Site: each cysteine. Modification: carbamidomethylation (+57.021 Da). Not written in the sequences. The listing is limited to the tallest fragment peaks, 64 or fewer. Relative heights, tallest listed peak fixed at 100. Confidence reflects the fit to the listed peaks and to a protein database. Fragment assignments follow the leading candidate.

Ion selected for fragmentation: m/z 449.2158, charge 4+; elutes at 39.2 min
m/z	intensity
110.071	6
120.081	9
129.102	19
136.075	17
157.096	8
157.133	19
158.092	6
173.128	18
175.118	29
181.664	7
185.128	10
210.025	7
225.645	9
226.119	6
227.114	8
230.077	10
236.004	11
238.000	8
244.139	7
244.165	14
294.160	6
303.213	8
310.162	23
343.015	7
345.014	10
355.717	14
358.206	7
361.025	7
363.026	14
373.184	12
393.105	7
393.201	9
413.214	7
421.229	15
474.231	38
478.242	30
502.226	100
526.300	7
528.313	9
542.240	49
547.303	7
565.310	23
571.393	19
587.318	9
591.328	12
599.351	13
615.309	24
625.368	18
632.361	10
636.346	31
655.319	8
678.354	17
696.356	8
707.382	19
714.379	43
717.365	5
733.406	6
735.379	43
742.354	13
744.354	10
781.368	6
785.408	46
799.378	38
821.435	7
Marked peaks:
175.12  y1 +R
303.21  y2 +K
225.65  y3^2 +F
565.31  y4 +D
636.35  y5 +A
707.38  y6 +A
821.44  y7 +N
244.14  b2 +SR
373.18  b3 +E
502.23  b4 +E
615.31  b5 +I
744.35  b6 +E
158.09  y1-NH3
547.30  y4-H2O
310.16  y5-NH3^2
227.11  b2-NH3
474.23  a4
587.32  a5
120.08  immonium F
Best candidate: SREEIENDNAADFKR [very strong, 99%]
Chemical formula: C73H116N24O29 | Monoisotopic mass: 1792.8340 Da | Precursor error: +0.1 ppm | Matched intensity: 36% | Backbone bonds with an ion: 12 of 14 | Order not fixed by the main ion series: S1-R2, N7-D8
Probably mixed in: LADAGLNPK (2+), giving b2 185.13, y2 244.17, y3 358.21, y5 528.31, y6 599.35, y7 714.38

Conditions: The material is from Mycobacterium tuberculosis H37Rv. Peptides were produced with trypsin as the protease. Instrument = Orbitrap Eclipse.